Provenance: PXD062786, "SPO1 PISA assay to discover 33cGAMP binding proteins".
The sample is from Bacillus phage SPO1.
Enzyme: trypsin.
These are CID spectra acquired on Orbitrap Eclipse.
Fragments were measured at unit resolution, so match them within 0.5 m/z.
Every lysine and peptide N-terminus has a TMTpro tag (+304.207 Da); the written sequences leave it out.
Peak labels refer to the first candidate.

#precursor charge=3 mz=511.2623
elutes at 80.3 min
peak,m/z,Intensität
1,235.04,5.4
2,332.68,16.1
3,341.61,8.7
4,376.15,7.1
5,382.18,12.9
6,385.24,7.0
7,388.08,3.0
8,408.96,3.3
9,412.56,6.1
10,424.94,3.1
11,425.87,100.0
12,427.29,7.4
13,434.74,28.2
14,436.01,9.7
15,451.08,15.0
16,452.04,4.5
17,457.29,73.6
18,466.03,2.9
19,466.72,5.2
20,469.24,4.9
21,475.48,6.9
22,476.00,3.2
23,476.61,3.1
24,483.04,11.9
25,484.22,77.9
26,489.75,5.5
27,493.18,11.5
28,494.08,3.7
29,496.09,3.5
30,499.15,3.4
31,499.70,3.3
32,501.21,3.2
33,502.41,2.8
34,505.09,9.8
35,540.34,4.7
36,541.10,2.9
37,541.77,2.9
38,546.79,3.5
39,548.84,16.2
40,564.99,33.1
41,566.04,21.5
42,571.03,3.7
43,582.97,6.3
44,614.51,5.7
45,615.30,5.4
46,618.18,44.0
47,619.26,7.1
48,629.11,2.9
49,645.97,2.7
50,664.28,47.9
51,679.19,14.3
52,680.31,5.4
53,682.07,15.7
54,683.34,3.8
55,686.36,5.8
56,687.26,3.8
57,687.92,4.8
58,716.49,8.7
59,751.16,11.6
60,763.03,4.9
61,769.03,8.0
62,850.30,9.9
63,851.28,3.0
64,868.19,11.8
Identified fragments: 332.68 -> y5 2+, 341.61 -> b3 2+, 382.18 -> y6 2+, 425.87 -> y7 2+, 434.74 -> b5 2+, 436.01 -> y3, 484.22 -> b6 2+, 505.09 -> precursor-H2O 3+, 548.84 -> b7 2+, 564.99 -> y4, 582.97 -> b2, 664.28 -> y5, 679.19 -> b9 2+, 682.07 -> b3, 751.16 -> b4-H2O, 763.03 -> y6, 769.03 -> b4, 850.30 -> y7 or b5-H2O, 868.19 -> b5
Shortlist:
#1 DYVSVVENM[Oxidation]R [very high]
Mods: oxidation on M9
Theoretical neutral mass: 1530.7673 Da
Mass error: -1.4 ppm
Explained intensity: 56%
Cleavages seen: 7 of 9
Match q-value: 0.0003
Observed mass: 1530.765 Da